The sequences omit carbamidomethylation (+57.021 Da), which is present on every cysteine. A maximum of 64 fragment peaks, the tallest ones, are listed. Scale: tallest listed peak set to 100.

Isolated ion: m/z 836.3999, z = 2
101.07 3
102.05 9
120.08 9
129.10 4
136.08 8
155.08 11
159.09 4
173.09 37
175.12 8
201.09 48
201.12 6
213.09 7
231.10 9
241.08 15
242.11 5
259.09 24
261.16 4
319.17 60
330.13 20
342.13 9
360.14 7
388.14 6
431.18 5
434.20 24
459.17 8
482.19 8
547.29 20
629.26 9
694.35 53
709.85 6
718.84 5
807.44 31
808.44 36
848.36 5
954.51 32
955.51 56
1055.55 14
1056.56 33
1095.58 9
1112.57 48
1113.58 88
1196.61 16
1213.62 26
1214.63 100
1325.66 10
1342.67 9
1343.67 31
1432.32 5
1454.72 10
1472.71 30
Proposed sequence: AEEETGTFIFLDGSR
P(correct): 0.99
Could also be: n/a
Modified residues: none | Molecular formula: C73H110N18O27 | Theoretical neutral mass: 1670.7788 Da | Mass error: +3.9 ppm | Intensity explained: 53% | Cleavages seen: 12 of 14 | Protein match: Domain K-type RNA binding proteins family protein (TGME49_235930, A0A125YQ54) | Residues: 386-400 | Taxon: Toxoplasma gondii | Order not fixed by the main ion series: A1-E2, G13-S14
Matched peaks:
175.12: y1+
319.17: y3+
434.20: y4+
547.29: y5+
694.35: y6+
807.44: y7+
954.51: y8+
1055.55: y9+
1112.57: y10+
1213.62: y11+
1342.67: y12+
201.09: b2+
330.13: b3+
459.17: b4+
1196.61: y11-NH3+
173.09: a2+
213.09: int. ET-H2O
231.10: int. ET
241.08: int. EE-H2O
259.09: int. EE
261.16: int. FI
342.13: int. EET-H2O
360.14: int. EET
388.14: int. EEE
102.05: immonium E
120.08: immonium F

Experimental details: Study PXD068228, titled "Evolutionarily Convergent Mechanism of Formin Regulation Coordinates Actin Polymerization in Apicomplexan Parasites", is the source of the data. organism=Toxoplasma gondii ME49. Recorded for this sample: strain: ME49; extract: in-gel tryptic digest. Protein digestion was performed with trypsin. Mass spectrometer used: Orbitrap Eclipse.